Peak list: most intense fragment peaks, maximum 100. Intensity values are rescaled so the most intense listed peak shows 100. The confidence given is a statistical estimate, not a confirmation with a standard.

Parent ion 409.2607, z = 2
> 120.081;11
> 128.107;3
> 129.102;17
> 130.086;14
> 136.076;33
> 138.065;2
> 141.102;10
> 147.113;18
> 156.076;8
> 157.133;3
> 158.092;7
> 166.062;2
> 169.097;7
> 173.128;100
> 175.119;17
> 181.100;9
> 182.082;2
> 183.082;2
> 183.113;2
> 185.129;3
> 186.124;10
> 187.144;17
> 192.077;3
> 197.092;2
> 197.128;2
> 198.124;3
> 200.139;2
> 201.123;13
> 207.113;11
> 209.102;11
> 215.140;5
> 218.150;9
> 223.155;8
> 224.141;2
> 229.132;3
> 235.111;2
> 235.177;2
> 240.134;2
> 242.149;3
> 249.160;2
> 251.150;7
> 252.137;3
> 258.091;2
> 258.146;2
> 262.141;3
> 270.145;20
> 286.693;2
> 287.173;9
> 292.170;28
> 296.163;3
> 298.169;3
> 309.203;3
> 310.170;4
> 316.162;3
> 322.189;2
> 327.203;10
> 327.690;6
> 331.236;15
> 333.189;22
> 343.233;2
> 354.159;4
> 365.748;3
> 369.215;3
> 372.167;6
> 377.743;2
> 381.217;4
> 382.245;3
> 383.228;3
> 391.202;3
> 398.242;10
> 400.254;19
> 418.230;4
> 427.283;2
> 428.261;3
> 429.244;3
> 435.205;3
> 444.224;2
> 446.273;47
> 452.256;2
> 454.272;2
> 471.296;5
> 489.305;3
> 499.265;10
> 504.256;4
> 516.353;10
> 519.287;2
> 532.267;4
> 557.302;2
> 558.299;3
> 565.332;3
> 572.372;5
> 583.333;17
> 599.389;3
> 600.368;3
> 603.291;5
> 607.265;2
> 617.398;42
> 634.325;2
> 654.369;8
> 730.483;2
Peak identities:
  147.113 y1
  218.150 y2
  331.236 y3
  516.353 y4
  617.398 y5
  309.203 y5++
  730.483 y6
  365.748 y6++
  201.123 b2
  600.368 b5
  129.102 y1-H2O
  130.086 y1-NH3
  200.139 y2-H2O
  599.389 y5-H2O
  183.113 b2-H2O
  327.203 b6-H2O++
  173.128 a2
  400.254 precursor-H2O++
  471.296 internal TK(+57.02)LA
Peptide candidates:
1. SLTK(+57.02)LAK (prob. 90%)
Formula: C36H68N10O11; Precursor mass error: -0.1 ppm; Bonds covered: 6 of 6; Protein: Cytochrome P450 2E1 (Cyp2e1, Q05421); Position in protein: 56-62; Protein's organism: Mus musculus; Observed mass: 816.507 Da

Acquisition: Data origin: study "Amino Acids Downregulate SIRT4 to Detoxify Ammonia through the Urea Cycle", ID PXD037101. The origin of the sample is Mus musculus. Sample details: material: liver; extract: carbamyl-lysine peptide immunoenrichment. The sample was digested using trypsin. The peptide ions were fragmented by HCD; the mass spectrometer was Orbitrap Fusion Lumos.